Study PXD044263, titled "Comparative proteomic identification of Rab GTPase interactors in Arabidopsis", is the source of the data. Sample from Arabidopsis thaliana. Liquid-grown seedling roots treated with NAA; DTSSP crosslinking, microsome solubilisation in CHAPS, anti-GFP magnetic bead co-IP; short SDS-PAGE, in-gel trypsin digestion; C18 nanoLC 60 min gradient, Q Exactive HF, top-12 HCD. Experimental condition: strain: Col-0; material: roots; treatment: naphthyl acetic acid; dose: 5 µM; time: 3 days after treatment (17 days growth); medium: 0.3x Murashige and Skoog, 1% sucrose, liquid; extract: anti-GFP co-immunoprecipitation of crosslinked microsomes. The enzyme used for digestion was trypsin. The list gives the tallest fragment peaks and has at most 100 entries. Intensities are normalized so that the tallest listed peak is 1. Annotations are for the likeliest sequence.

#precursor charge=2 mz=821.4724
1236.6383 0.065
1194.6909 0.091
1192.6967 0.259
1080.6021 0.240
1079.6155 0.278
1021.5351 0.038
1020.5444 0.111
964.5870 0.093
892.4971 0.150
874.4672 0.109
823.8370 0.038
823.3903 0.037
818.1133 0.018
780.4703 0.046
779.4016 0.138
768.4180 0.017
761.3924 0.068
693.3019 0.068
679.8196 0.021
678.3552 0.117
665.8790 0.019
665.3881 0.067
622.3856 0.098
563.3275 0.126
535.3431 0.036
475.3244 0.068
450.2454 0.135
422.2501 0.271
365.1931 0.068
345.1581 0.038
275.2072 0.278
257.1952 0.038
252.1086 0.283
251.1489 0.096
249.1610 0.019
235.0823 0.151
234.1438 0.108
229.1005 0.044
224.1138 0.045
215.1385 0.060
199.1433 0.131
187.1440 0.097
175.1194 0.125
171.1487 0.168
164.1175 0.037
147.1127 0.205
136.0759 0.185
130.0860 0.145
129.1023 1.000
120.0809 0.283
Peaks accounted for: {"y1-H2O": 129.1023, "immonium F": 120.0809, "int NH": 252.1086, "y2": 275.2072, "y9": 1079.6155, "a4": 422.2501, "y10": 1192.6967, "y1": 147.1127, "a2": 171.1487, "b8": 892.4971, "y1-NH3": 130.0860, "b7": 779.4016, "b4": 450.2454, "b2": 199.1433, "b5": 563.3275, "b6": 678.3552, "b9": 1020.5444, "b8-H2O": 874.4672, "y5": 622.3856, "int TI-CO": 187.1440, "int HL": 251.1489, "y8": 964.5870, "b7-H2O": 761.3924, "y4": 475.3244, "int NHL": 365.1931, "y11++": 665.3881, "b11-H2O": 1236.6383, "int TI": 215.1385, "int NH-CO": 224.1138, "y2-H2O": 257.1952}
Interpretation: VVNHLDTIQFSIKK
Match confidence: 99%
PTMs: none | Theoretical neutral mass: 1640.9250 Da | Backbone bonds with an ion: 11 of 13 | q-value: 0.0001 | Precursor neutral mass: 1640.930 Da | Order not shown by the fragments: S11-I12